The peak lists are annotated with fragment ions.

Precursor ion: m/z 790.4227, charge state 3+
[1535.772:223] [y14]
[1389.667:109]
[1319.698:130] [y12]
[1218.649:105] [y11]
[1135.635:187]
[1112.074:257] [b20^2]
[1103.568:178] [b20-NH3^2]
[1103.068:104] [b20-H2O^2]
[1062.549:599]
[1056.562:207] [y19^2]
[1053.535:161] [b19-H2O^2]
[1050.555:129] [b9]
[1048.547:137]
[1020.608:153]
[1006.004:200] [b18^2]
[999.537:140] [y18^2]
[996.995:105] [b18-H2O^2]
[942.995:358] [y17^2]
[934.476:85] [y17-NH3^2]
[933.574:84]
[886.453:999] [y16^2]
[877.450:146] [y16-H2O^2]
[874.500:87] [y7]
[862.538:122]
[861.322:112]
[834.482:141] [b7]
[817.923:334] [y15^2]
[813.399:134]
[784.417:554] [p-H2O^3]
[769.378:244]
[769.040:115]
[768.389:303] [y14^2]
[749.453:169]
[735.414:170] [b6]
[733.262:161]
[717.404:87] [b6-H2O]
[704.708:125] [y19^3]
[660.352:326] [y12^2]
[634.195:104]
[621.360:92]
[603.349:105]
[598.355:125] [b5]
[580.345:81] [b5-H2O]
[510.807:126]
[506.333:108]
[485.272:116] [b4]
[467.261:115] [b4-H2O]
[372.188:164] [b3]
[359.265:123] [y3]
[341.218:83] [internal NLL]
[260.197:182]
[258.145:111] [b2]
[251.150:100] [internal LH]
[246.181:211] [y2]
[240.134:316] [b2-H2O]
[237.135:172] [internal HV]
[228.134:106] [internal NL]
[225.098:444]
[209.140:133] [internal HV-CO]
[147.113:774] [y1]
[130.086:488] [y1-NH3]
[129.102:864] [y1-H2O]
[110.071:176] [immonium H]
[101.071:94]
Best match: EKNLLHVTDTGVGMTREELVK
Match probability: 0.99
Not ruled out: none
PTMs: none; Intensity explained: 73%; Organism: Homo sapiens; Observed mass: 2368.246 Da

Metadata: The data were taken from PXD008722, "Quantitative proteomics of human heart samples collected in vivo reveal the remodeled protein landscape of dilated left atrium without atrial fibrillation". Sample species: Homo sapiens. Recorded for this sample: material: right atrium biopsy; clinical group: mitral valve regurgitation; fraction: 2. Proteolytic enzyme: trypsin. How were the spectra acquired? On Q Exactive, using HCD.